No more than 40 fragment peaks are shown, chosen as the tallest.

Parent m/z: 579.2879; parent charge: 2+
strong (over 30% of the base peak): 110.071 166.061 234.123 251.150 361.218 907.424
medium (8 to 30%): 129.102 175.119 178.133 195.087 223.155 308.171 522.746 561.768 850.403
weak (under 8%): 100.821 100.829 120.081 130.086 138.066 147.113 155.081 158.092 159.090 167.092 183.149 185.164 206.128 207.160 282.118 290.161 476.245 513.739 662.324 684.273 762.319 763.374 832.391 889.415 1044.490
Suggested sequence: LHGSTWDSVR
Conf.: high
Modified residues: none
Calculated mass: 1156.5625 Da
Precursor mass error: -1.1 ppm
Intensity explained: 74%
Bonds covered: 8 of 9
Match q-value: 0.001
Protein: Poly [ADP-ribose] polymerase (PCOR1329_LOCUS13593, A0ABN9QNU3)
Protein positions: 617-626
Residues whose order the peaks leave open: S8-V9
Fragment assignments: 907.424 y8+, 251.150 b2+, 110.071 H immonium, 361.218 y3+, 223.155 a2+, 175.119 y1+, 195.087 int HG, 850.403 y7+, 522.746 y9++, 308.171 b3+, 763.374 y6+, 889.415 y8-H2O+, 662.324 y5+, 158.092 y1-NH3+, 513.739 y9-H2O++, 476.245 y4+, 167.092 int HG-CO, 1044.490 y9+, 159.090 W immonium, 282.118 int HGS, 832.391 y7-H2O+, 290.161 b3-H2O+

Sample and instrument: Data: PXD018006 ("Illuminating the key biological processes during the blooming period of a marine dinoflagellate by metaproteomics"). Taxonomy: Prorocentrum donghaiense. The sample: material: cells (field phytoplankton); setting: coastal sea, dinoflagellate bloom area; extract: tryptic peptides, high-pH reversed-phase fraction. Enzyme: trypsin. Measured on Q Exactive HF (HCD).